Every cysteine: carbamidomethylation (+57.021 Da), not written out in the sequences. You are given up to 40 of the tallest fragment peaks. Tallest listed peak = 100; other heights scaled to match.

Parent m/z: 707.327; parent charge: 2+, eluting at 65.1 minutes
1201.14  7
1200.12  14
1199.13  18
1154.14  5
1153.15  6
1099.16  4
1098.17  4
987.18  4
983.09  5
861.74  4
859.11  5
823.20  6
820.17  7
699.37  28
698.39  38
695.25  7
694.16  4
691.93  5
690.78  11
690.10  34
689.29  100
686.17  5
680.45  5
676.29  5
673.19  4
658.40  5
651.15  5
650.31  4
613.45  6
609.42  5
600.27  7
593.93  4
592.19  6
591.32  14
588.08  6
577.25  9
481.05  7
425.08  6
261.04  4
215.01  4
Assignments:
m/z 215.01: b2
m/z 425.08: y3
m/z 588.08: y4
m/z 591.32: y9-18^2+
m/z 600.27: y9^2+
m/z 689.29: y5
m/z 690.10: y5 M+1
m/z 698.39: precursor-18^2+
m/z 820.17: y6
m/z 1098.17: y8
ID: ITTDYMTYMFK [99%]
Chemical formula: C65H96N12O19S2
Explained intensity: 52%
Bond coverage: 6 of 10
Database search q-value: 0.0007

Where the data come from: Cleavage enzyme: trypsin. Which fragmentation method? CID. Low-resolution MS/MS; allow 0.5 m/z on fragment masses.